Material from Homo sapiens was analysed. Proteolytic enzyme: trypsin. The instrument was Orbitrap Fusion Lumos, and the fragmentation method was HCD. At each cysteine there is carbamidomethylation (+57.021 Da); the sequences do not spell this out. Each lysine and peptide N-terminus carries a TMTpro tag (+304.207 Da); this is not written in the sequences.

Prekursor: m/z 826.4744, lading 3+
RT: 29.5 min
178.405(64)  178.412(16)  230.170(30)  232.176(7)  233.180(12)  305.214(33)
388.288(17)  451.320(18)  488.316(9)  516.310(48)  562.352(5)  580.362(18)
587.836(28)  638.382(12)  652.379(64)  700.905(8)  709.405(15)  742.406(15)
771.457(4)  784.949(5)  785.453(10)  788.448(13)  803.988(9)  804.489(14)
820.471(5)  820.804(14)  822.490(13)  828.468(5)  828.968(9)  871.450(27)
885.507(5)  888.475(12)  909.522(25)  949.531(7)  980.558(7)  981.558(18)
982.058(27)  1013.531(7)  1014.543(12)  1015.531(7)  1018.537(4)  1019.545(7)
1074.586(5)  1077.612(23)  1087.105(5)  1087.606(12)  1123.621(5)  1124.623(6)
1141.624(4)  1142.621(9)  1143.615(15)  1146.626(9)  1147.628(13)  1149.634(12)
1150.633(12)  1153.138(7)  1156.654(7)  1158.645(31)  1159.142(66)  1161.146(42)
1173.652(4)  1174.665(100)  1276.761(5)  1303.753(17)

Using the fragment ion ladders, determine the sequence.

Precursor neutral mass is 2476.401 Da (m/z 826.4744, charge state 3+).

Reading from the C-terminal end, the y series starts at water plus a proton (19.018):
y1 451.320: +432.302 = K(+304.21)
y2 580.362: +129.042 = E
y3 709.405: +129.043 = E
y4 822.490: +113.085 = L/I
y5 909.522: +87.032 = S
y6 980.558: +71.036 = A
y7 1077.612: +97.054 = P
y8 1174.665: +97.053 = P
Taking the last y ion from MH+ leaves 1302.74 = residues left unassigned

b ions: N-terminus first, starting mass one proton (1.007):
b2 516.310: +515.303 = perhaps N + P, after taking off the terminal +304.21 (order unknown)
b4 742.406: +226.096 = perhaps E + P (order unknown)
b5 871.450: +129.044 = E
b6 1303.753: +432.303 = K(+304.21)

Partial sequence: [515.303 Da][226.096 Da]EKPPASLEEK. Each L may be isoleucine.

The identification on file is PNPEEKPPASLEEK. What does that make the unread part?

[TMTpro]-PN accounts for the 515.303 gap (calc. 515.303).
PE accounts for the 226.096 gap (calc. 226.095).
Whole peptide: calculated 2476.399 Da, measured 2476.401.

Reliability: very high, 99%
Fragment matches:
* 451.320 = y1
* 580.362 = y2
* 709.405 = y3
* 822.490 = y4
* 909.522 = y5
* 980.558 = y6
* 1077.612 = y7
* 1174.665 = y8
* 587.836 = y8^2
* 803.988 = y9^2
* 981.558 = y12^2
* 516.310 = b2
* 742.406 = b4
* 871.450 = b5
* 1303.753 = b6
* 652.379 = b6^2
* 700.905 = b7^2
* 784.949 = b9^2
* 828.468 = b10^2
* 949.531 = b12^2
* 562.352 = y2-18
* 1156.654 = y8-18
* 488.316 = a2
* 820.471 = prec-18^3
* 820.804 = prec-17^3
* 788.448 = internal-PEEK
* 305.214 = tag ion
* 804.489 = y9^2 M+1
* 828.968 = b10^2 M+1
* 982.058 = y12^2 M+1